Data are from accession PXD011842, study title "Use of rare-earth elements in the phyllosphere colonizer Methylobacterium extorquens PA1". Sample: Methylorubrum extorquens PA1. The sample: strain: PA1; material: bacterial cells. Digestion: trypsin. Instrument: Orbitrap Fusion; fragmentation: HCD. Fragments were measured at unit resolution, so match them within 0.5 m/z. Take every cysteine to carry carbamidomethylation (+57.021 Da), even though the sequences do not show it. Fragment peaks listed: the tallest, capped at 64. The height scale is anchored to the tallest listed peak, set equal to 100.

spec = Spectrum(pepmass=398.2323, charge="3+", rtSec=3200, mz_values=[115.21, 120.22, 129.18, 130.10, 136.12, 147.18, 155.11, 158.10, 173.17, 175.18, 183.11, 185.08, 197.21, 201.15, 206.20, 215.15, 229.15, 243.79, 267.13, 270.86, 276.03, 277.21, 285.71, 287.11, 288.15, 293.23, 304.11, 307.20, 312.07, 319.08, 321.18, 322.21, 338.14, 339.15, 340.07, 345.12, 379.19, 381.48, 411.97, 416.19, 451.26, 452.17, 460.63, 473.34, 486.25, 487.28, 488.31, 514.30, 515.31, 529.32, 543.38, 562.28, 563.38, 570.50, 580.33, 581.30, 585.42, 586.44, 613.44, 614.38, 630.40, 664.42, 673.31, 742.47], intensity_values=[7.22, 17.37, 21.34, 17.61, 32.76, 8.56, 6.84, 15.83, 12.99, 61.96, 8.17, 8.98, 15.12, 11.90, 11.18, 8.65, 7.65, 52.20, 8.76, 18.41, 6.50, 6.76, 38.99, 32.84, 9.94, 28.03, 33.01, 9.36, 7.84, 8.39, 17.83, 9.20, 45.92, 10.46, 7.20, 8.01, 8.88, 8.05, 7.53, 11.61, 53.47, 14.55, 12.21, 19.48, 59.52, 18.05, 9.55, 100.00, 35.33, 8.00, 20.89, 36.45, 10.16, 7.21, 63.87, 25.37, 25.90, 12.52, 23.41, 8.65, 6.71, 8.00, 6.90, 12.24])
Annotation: 175.18 y(1) | 338.14 y(2) | 451.26 y(3) | 580.33 y(4) | 304.11 b(2) | 201.15 b(3)++ | 514.30 b(4) | 613.44 b(5) | 307.20 b(5)++ | 742.47 b(6) | 158.10 y(1)-NH3 | 321.18 y(2)-NH3 | 287.11 b(2)-NH3 | 136.12 Imm-Y | 452.17 y(3) iso1 | 515.31 b(4) iso1 | 581.30 y(4) iso1 | 614.38 b(5) iso1
Rank 1: FRPLVELYR, very strong, 99%
Modifications: none
Precursor mass error: -1.1 ppm
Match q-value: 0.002
Measured neutral mass: 1191.675 Da